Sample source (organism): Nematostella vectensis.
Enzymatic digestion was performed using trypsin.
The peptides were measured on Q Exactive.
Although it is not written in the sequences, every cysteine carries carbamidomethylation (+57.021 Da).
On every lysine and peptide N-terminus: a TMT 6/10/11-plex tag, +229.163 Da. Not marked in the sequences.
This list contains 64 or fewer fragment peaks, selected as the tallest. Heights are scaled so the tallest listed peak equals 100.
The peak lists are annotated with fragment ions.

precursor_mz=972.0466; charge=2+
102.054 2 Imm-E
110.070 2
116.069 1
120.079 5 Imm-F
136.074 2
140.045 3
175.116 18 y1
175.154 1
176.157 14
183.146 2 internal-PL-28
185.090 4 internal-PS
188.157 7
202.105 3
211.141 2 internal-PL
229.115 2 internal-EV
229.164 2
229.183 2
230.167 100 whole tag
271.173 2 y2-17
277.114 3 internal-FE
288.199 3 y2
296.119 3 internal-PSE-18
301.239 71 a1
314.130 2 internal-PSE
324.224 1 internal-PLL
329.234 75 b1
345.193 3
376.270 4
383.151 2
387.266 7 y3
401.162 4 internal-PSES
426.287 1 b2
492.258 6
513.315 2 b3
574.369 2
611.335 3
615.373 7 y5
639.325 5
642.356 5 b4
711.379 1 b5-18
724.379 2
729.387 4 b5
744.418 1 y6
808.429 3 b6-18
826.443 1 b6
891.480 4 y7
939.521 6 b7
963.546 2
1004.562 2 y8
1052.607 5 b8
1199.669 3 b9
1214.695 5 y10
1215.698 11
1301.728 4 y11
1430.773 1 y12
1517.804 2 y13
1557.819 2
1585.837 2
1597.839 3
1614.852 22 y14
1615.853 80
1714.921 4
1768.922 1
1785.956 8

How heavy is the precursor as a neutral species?
Using (m/z − 1.00728) × 2, the mass is 1942.079 Da.

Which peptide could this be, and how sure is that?
VPSESPLLFEVEVLR
Conf.: 0.90
Other candidates: none